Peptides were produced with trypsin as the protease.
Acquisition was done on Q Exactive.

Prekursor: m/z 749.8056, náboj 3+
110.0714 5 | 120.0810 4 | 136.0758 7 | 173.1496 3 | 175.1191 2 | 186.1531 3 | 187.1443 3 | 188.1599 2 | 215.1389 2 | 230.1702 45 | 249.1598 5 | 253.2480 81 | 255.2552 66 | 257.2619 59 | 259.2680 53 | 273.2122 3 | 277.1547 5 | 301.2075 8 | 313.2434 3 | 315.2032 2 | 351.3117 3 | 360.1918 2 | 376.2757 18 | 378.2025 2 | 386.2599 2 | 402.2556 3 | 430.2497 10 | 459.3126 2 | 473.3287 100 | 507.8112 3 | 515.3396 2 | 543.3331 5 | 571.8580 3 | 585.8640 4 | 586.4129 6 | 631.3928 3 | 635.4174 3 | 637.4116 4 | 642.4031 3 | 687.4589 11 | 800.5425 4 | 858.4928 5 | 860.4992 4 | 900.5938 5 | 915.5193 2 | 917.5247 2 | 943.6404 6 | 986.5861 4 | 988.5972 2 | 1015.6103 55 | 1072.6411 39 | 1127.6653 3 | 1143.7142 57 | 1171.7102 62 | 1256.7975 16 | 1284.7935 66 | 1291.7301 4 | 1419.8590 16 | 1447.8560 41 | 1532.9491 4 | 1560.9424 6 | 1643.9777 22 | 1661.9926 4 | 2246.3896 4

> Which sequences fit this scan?
[TMT6plex]-AELK[TMT6plex]DGVLYITIPK[TMT6plex] (confident, 99%)

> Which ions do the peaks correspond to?
376.2757 = y1 +K[TMT6plex], 473.3287 = y2 +P, 586.4129 = y3 +I, 687.4589 = y4 +T, 800.5425 = y5 +I, 301.2075 = b1 +[TMT6plex]-A, 430.2497 = b2 +E, 543.3331 = b3 +L, 900.5938 = b4 +K[TMT6plex], 1015.6103 = b5 +D, 1072.6411 = b6 +G, 1171.7102 = b7 +V, 1284.7935 = b8 +L, 1447.8560 = b9 +Y, 1560.9424 = b10 +I, 1661.9926 = b11 +T, 1643.9777 = b11-H2O, 273.2122 = a1, 402.2556 = a2, 515.3396 = a3, 1143.7142 = a7, 1256.7975 = a8, 1419.8590 = a9, 1532.9491 = a10, 187.1443 = int IT-CO, 215.1389 = int IT, 249.1598 = int LY-CO, 277.1547 = int LY, 360.1918 = int YIT-H2O, 378.2025 = int YIT, 136.0758 = Y immonium, 230.1702 = whole tag

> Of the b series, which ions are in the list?
b1, b2, b3, b4, b5, b6, b7, b8, b9, b10 and b11.